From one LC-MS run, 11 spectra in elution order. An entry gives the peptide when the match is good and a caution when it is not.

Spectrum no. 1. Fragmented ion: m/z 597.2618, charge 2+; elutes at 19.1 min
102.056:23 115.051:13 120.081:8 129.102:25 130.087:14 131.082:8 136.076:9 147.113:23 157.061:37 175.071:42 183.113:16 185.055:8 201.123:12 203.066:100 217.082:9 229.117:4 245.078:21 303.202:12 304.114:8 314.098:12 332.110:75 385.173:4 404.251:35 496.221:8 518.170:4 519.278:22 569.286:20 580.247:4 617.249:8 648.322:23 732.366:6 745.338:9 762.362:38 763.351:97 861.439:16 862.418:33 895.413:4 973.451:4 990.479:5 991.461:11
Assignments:
| m/z | ion |
|---|---|
| 102.06 | imm. E |
| 129.10 | y1-H2O |
| 130.09 | y1-NH3 |
| 147.11 | y1 |
| 175.07 | a2 |
| 185.06 | b2-H2O |
| 201.12 | internal EV-CO |
| 203.07 | b2 |
| 217.08 | internal DT |
| 229.12 | internal EV |
| 245.08 | internal DE |
| 303.20 | y3 |
| 304.11 | a3 |
| 314.10 | b3-H2O |
| 332.11 | b3 |
| 404.25 | y4 |
| 519.28 | y5 |
| 648.32 | y6 |
| 745.34 | y7-H2O |
| 763.35 | y7 |
| 862.42 | y8 |
| 973.45 | y9-H2O |
| 991.46 | y9 |
Possible identities:
* SDEVN[Deamidated]EDTGVK (0.95)
Precursor mass error: -0.4 ppm
Cleavages seen: 8 of 10
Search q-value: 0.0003
Protein's organism: Clostridioides difficile
Neutral mass: 1192.509 Da
Residues the ladder does not order: S1-D2, G9-V10

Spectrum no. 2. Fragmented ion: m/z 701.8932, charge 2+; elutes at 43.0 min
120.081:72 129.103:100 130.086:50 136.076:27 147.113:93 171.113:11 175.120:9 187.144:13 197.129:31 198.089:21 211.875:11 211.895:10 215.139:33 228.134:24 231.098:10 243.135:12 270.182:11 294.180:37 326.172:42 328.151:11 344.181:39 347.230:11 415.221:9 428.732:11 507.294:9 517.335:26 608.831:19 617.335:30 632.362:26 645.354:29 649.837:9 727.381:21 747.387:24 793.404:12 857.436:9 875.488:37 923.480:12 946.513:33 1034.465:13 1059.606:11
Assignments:
| m/z | ion |
|---|---|
| 129.10 | y1-H2O |
| 130.09 | y1-NH3 |
| 147.11 | y1 |
| 171.11 | internal GI |
| 187.14 | a2 |
| 197.13 | b2-H2O |
| 215.14 | b2 |
| 231.10 | internal TE |
| 243.14 | internal EL |
| 326.17 | b3-H2O |
| 344.18 | b3 |
| 347.23 | y3 |
| 415.22 | internal TELA |
| 517.34 | y5 |
| 632.36 | y6 |
| 645.35 | y12 2+ |
| 747.39 | y7 |
| 875.49 | y8 |
| 946.51 | y9 |
| 1059.61 | y10 |
Possible identities:
* ITELAKDN[Deamidated]GITVK (0.99)
Precursor mass error: +0.2 ppm
Cleavages seen: 10 of 12
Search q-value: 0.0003
Protein's organism: Clostridioides difficile
Neutral mass: 1401.772 Da
Residues the ladder does not order: G9-I10, T11-V12

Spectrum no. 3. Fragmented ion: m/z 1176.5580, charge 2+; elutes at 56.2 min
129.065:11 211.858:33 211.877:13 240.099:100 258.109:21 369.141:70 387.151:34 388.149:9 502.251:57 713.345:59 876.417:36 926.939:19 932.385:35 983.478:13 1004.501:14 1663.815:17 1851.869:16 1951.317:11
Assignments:
| m/z | ion |
|---|---|
| 240.10 | b2-H2O |
| 258.11 | b2 |
| 369.14 | b3-H2O |
| 387.15 | b3 |
| 502.25 | y4 |
| 713.35 | y6 |
| 876.42 | y7 |
| 1004.50 | y8 |
| 1851.87 | y16 |
Possible identities:
* EQELPDSNFSTVKYPNPEEK as its M+1 isotope (0.85)
* other (0.15)
Cleavages seen: 7 of 19
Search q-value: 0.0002
Protein's organism: Clostridioides difficile
Neutral mass: 2351.101 Da (M+1 peak)
Residues the ladder does not order: E1-Q2, P5-V12, P15-N16, P17-K20

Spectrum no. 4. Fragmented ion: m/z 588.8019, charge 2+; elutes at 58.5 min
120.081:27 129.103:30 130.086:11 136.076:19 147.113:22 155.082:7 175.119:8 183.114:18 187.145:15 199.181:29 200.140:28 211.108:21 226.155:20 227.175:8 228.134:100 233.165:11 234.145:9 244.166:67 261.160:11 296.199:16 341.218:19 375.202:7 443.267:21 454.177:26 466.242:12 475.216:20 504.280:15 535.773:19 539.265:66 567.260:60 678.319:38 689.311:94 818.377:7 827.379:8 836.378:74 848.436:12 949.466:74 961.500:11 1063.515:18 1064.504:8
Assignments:
| m/z | ion |
|---|---|
| 120.08 | imm. F |
| 129.10 | y1-H2O |
| 130.09 | y1-NH3 |
| 147.11 | y1 |
| 200.14 | a2 |
| 211.11 | b2-NH3 |
| 228.13 | b2 |
| 233.17 | internal LF-CO |
| 234.15 | y2 |
| 261.16 | internal LF |
| 341.22 | b3 |
| 375.20 | internal NLF |
| 475.22 | y5 |
| 689.31 | y7 |
| 818.38 | y8-H2O |
| 836.38 | y8 |
| 949.47 | y9 |
| 1063.52 | y10 |
Possible identities:
* INLFVDN[Ammonia-loss]GSSK (0.40)
* other (0.60)
Neutral mass: 1175.589 Da

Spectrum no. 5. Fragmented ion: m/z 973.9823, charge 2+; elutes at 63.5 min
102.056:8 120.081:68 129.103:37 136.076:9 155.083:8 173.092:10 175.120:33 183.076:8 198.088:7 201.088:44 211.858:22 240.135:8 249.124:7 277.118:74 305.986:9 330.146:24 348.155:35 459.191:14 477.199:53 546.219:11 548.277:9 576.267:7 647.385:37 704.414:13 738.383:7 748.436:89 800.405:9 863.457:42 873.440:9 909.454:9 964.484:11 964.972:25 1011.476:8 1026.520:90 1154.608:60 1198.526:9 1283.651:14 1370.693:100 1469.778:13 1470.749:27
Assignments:
| m/z | ion |
|---|---|
| 102.06 | a1 |
| 120.08 | imm. F |
| 136.08 | imm. Y |
| 173.09 | a2 |
| 175.12 | y1 |
| 183.08 | b2-H2O |
| 201.09 | b2 |
| 249.12 | internal FE-CO |
| 277.12 | internal FE |
| 330.15 | b3-H2O |
| 348.16 | b3 |
| 459.19 | b4-H2O |
| 477.20 | b4 |
| 576.27 | b5 |
| 647.39 | y5 |
| 748.44 | y6 |
| 863.46 | y7 |
| 873.44 | y14 2+ |
| 964.48 | prec-H2O 2+ |
| 964.97 | prec-NH3 2+ |
| 1026.52 | y8 |
| 1154.61 | y9 |
| 1198.53 | b10 |
| 1283.65 | y10 |
| 1370.69 | y11 |
| 1469.78 | y12 |
Possible identities:
* EAFEVSEKYDTPVLYR as its M+1 isotope (0.99)
Cleavages seen: 11 of 15
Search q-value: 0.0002
Protein's organism: Clostridioides difficile
Neutral mass: 1945.950 Da (M+1 peak)
Residues the ladder does not order: E1-A2, P12-Y15

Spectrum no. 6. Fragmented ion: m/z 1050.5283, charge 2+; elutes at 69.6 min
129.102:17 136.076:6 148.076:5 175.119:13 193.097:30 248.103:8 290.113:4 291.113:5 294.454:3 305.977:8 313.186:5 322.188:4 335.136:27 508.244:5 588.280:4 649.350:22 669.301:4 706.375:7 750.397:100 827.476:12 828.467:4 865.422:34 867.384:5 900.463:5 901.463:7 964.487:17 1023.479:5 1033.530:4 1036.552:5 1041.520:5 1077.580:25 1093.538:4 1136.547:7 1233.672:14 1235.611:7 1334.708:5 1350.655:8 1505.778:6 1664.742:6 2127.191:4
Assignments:
| m/z | ion |
|---|---|
| 136.08 | imm. Y |
| 175.12 | y1 |
| 322.19 | y2 |
| 508.24 | b4 |
| 649.35 | y5 |
| 750.40 | y6 |
| 865.42 | y7 |
| 867.38 | b8 |
| 964.49 | y8 |
| 1023.48 | b10 |
| 1041.52 | prec-H2O 2+ |
| 1077.58 | y9 |
| 1136.55 | b11 |
| 1233.67 | y11 |
| 1235.61 | b12 |
| 1334.71 | y12 |
| 1350.66 | b13 |
| 1505.78 | y14 |
Possible identities:
* KTYDSGNTGVLVN[Deamidated]TPVMFR (0.99)
Precursor mass error: +3.0 ppm
Cleavages seen: 11 of 18
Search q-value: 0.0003
Protein's organism: Clostridioides difficile
Neutral mass: 2099.042 Da
Residues the ladder does not order: K1-D4, G6-N7, G9-V10, P15-M17

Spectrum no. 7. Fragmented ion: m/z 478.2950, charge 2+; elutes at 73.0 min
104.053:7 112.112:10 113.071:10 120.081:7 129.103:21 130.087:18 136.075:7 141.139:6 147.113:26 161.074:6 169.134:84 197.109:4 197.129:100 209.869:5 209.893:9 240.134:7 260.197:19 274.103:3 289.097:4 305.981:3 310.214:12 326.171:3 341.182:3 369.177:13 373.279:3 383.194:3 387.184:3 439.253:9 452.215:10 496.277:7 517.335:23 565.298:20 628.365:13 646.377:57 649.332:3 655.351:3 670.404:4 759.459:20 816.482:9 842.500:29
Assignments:
| m/z | ion |
|---|---|
| 112.11 | a1 |
| 129.10 | y1-H2O |
| 130.09 | y1-NH3 |
| 147.11 | y1 |
| 169.13 | a2 |
| 197.13 | b2 |
| 260.20 | y2 |
| 274.10 | internal EGS |
| 310.21 | b3 |
| 373.28 | y3 |
| 439.25 | b4 |
| 496.28 | b5 |
| 517.34 | y5 |
| 565.30 | b6-H2O |
| 628.37 | y6-H2O |
| 646.38 | y6 |
| 759.46 | y7 |
| 816.48 | y8 |
Possible identities:
* [Delta:H(2)C(2)]-IGIEGSILK (0.90)
Precursor mass error: +0.5 ppm
Cleavages seen: 8 of 8
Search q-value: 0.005
Protein's organism: Clostridioides difficile
Neutral mass: 954.575 Da
Residues the ladder does not order: none

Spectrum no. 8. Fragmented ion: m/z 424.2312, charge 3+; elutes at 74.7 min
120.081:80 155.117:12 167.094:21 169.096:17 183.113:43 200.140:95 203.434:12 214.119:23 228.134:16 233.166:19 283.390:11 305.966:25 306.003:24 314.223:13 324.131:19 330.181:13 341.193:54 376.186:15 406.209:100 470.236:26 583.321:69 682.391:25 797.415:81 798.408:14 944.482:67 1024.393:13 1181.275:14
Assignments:
| m/z | ion |
|---|---|
| 120.08 | imm. F |
| 200.14 | internal NL-CO |
| 214.12 | b2 |
| 228.13 | internal NL |
| 324.13 | internal EH[Carbamidomethyl] |
| 341.19 | y2 |
| 376.19 | internal LFD |
| 470.24 | y3 |
| 583.32 | y4 |
| 682.39 | y5 |
| 797.42 | y6 |
| 944.48 | y7 |
Possible identities:
* VNLFDVIEH[Carbamidomethyl]K (0.70)
* other (0.30)
Neutral mass: 1269.672 Da

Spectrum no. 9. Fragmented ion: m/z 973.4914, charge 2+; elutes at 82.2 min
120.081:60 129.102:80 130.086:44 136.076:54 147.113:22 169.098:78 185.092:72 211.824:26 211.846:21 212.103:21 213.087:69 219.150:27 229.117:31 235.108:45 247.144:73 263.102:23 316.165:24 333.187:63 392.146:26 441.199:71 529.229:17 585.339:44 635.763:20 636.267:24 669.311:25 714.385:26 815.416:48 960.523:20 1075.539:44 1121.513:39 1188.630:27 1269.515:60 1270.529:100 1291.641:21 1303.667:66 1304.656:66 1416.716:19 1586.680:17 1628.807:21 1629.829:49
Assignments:
| m/z | ion |
|---|---|
| 120.08 | imm. F |
| 129.10 | y1-H2O |
| 130.09 | y1-NH3 |
| 136.08 | imm. Y |
| 147.11 | y1 |
| 185.09 | b2-H2O |
| 441.20 | internal PDID |
| 529.23 | b5 |
| 585.34 | y4 |
| 669.31 | internal PDIDID |
| 714.39 | y5 |
| 960.52 | y7 |
| 1075.54 | y8 |
| 1188.63 | y9 |
| 1303.67 | y10 |
| 1416.72 | y11 |
| 1628.81 | y13 |
Possible identities:
* TTNPDIDIDFVEFYKK as its M+1 isotope (0.90)
Cleavages seen: 9 of 15
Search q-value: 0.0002
Protein's organism: Clostridioides difficile
Neutral mass: 1944.968 Da (M+1 peak)
Residues the ladder does not order: T1-N3, P4-D5, F10-V11, F13-K15

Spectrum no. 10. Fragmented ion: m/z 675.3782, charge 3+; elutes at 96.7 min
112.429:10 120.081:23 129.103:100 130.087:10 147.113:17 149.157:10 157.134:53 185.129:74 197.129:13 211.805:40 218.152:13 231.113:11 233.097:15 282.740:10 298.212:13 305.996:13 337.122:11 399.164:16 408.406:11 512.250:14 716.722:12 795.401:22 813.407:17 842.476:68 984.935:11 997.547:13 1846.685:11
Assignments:
| m/z | ion |
|---|---|
| 129.10 | y1-H2O |
| 130.09 | y1-NH3 |
| 147.11 | y1 |
| 157.13 | a2 |
| 185.13 | b2 |
| 218.15 | y2 |
| 298.21 | b3 |
| 399.16 | internal DPW |
| 512.25 | internal PWDL |
| 842.48 | y7 |
Possible identities:
* IALALKDINNDPWDLIAK as its M+1 isotope (0.85)
* other (0.15)
Cleavages seen: 5 of 17
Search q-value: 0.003
Protein's organism: Clostridioides difficile
Neutral mass: 2023.113 Da (M+1 peak)
Residues the ladder does not order: I1-A2, A4-D11, P12-I16

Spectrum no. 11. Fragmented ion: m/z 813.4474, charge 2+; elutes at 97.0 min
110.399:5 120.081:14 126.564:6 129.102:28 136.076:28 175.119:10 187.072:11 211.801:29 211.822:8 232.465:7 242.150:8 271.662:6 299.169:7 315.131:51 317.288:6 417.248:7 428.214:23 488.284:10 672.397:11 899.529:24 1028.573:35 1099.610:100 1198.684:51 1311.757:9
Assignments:
| m/z | ion |
|---|---|
| 175.12 | y1 |
| 187.07 | b2 |
| 242.15 | internal QL |
| 299.17 | internal NIA |
| 315.13 | b3 |
| 417.25 | y3 |
| 428.21 | b4 |
| 488.28 | y4 |
| 672.40 | y6 |
| 899.53 | y8 |
| 1028.57 | y9 |
| 1099.61 | y10 |
| 1198.68 | y11 |
| 1311.76 | y12 |
Possible identities:
* N[Deamidated]AQLVAENIALAIER (0.95)
Precursor mass error: +1.1 ppm
Cleavages seen: 10 of 14
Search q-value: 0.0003
Protein's organism: Clostridioides difficile
Neutral mass: 1624.880 Da
Residues the ladder does not order: N1-A2, N8-I9, A10-L11, I13-E14

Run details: Material from Clostridioides difficile 630 was analysed. Recorded for this sample: strain: 630; material: spores; extract: total spore proteins, urea 8 M. Peptides were generated by digestion with trypsin. The instrument in this experiment was Q Exactive HF; ions were fragmented by HCD.